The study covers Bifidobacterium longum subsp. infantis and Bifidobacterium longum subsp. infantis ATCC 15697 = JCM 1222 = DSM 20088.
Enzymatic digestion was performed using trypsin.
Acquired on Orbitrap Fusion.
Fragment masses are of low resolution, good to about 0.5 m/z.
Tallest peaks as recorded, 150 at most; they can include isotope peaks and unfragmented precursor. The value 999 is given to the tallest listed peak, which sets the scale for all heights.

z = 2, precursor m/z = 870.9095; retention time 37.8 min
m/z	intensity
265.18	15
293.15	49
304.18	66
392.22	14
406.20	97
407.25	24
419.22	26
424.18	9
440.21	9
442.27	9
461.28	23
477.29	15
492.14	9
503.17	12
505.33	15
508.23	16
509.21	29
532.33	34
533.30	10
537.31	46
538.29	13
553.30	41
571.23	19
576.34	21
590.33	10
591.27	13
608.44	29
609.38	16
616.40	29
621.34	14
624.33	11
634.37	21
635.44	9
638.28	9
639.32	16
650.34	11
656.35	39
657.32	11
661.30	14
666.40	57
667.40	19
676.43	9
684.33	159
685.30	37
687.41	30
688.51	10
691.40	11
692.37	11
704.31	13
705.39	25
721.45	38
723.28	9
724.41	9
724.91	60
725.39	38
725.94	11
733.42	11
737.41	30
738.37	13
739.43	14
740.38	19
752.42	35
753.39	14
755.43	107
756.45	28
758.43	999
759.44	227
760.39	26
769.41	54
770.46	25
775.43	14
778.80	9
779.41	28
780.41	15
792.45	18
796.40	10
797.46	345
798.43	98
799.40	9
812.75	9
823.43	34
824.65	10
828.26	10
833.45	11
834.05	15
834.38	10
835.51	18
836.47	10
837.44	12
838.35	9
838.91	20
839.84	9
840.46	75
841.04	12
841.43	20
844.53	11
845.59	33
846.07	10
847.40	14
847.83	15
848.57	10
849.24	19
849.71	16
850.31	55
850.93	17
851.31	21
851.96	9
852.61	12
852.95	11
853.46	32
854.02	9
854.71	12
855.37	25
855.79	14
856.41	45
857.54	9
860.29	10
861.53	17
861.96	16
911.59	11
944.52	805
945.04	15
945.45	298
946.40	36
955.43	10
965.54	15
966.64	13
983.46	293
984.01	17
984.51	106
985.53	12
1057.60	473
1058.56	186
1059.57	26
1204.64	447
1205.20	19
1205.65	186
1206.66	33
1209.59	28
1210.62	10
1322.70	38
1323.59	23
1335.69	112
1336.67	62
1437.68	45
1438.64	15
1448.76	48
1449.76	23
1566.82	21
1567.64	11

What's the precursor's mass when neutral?
1739.804 Da [(m/z − 1.00728) × 2].

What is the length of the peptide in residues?
14 residues long.

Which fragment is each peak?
[(304.18, "y(2) +ER"), (419.22, "y(3) +D"), (532.33, "y(4) +L"), (758.43, "y(6) +PE"), (944.52, "y(8) +AD"), (1057.60, "y(9) +I"), (1204.64, "y(10) +F"), (1335.69, "y(11) +M"), (1448.76, "y(12) +L"), (724.91, "y(12)++"), (293.15, "b(2) +YE"), (406.20, "b(3) +L"), (537.31, "b(4) +M"), (684.33, "b(5) +F"), (797.46, "b(6) +I"), (983.46, "b(8) +AD"), (1209.59, "b(10) +PE"), (1322.70, "b(11) +L"), (1437.68, "b(12) +D"), (1566.82, "b(13) +E"), (855.37, "y(7)-H2O"), (856.41, "y(7)-NH3"), (666.40, "b(5)-H2O"), (779.41, "b(6)-H2O"), (509.21, "a(4)"), (656.35, "a(5)"), (769.41, "a(6)"), (840.46, "a(7)"), (407.25, "b(3) 13C"), (533.30, "y(4) 13C"), (538.29, "b(4) 13C"), (667.40, "b(5)-H2O 13C"), (685.30, "b(5) 13C"), (759.44, "y(6) 13C"), (780.41, "b(6)-H2O 13C"), (798.43, "b(6) 13C"), (857.54, "y(7)-NH3 13C"), (1058.56, "y(9) 13C"), (1210.62, "b(10) 13C"), (1323.59, "b(11) 13C"), (1336.67, "y(11) 13C"), (1438.64, "b(12) 13C"), (1449.76, "y(12) 13C"), (1567.64, "b(13) 13C")]

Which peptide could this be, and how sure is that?
YELMFIADPELDER
Chance of being right: 99%

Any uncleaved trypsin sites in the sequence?
Zero.

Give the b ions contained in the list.
b2, b3, b4, b5, b6, b8, b10, b11, b12 and b13.